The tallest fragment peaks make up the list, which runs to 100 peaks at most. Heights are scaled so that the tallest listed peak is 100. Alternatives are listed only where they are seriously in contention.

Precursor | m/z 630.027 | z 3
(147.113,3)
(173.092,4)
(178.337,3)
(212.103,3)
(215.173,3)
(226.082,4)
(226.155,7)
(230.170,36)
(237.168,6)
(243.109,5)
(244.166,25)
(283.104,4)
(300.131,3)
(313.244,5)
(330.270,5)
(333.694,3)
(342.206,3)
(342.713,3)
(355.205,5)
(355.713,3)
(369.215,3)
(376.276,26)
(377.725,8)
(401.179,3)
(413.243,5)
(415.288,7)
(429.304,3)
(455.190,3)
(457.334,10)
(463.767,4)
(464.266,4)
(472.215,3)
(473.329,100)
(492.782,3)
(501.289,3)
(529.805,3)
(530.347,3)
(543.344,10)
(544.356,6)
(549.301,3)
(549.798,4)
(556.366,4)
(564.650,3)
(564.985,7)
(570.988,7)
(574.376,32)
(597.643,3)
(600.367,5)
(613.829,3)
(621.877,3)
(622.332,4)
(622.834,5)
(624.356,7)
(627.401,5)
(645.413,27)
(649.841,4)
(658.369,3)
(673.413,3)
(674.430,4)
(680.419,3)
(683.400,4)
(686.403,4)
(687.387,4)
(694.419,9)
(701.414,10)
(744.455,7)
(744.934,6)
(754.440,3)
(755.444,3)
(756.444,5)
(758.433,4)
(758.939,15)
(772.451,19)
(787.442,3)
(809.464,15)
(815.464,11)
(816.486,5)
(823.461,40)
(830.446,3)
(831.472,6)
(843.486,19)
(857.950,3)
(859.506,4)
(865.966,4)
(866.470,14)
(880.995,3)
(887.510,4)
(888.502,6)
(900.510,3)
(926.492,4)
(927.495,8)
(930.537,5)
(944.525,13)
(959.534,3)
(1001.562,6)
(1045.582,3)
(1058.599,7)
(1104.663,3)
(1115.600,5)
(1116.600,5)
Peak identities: y1 at 376.276; y2 at 473.329; y2++ at 237.168; y3 at 574.376; y4 at 645.413; y6 at 887.510; y8 at 1045.582; b2 at 415.288; b3 at 543.344; b4 at 600.367; b5 at 701.414; b6 at 772.451; b7 at 843.486; b9 at 1001.562; b10 at 1115.600; b11++ at 622.332; y3-H2O at 556.366; y4-H2O at 627.401; y5-NH3 at 756.444; b5-H2O at 683.400; b5-H2O++ at 342.206; b6-H2O at 754.440; b6-H2O++ at 377.725; b7-H2O++ at 413.243; b8-H2O++ at 463.767; b10-H2O++ at 549.301; a1 at 330.270; a6 at 744.455; precursor-NH3+++ at 624.356; int TA at 173.092; int NQ at 243.109; int GNQ at 300.131; int TGNQ at 401.179; cleaved tag at 230.170; b10-H2O++ iso1 at 549.798; b11++ iso1 at 622.834; b10 iso1 at 1116.600
Ranked matches:
  K[TMT6plex]GQGTAATGNQATPK[TMT6plex] 0.95
Modifications: a TMT 6/10/11-plex tag on K1 and a TMT 6/10/11-plex tag on K15 | Intensity explained: 53% | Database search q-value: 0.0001 | Observed mass: 1887.059 Da

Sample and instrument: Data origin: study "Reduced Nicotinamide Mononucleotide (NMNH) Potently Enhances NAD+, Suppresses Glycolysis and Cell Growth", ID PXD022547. Organism of origin: Homo sapiens. Recorded for this sample: material: cultured cells. For digestion, trypsin was used. Instrument: Orbitrap Fusion Lumos; fragmentation: HCD.